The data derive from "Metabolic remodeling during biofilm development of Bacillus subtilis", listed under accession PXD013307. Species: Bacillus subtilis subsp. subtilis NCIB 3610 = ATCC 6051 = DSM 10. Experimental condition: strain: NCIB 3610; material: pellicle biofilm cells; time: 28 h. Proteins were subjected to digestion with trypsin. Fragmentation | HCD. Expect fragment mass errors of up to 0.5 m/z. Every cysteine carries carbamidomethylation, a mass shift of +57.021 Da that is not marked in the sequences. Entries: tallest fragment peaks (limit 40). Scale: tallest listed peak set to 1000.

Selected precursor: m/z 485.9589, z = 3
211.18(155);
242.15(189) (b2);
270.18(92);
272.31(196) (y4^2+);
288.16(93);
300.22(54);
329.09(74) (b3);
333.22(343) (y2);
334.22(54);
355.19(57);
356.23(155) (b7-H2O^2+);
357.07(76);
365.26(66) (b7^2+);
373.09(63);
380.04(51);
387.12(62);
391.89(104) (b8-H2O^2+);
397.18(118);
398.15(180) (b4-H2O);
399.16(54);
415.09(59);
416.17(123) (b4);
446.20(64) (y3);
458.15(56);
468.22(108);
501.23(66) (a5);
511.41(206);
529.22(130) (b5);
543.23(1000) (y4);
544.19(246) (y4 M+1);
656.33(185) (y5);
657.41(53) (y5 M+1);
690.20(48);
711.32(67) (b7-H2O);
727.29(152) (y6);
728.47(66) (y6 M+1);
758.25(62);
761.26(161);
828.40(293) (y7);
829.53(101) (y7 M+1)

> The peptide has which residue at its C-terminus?
That is lysine (K).

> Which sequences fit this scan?
IQSSIVTAIPLWK 0.99

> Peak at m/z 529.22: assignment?
m/z 529.22 is assigned as b5, that is, the first 5 residues (IQSSI), charge 1+.

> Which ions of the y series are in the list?
y2, y3, y4, y5, y6 and y7.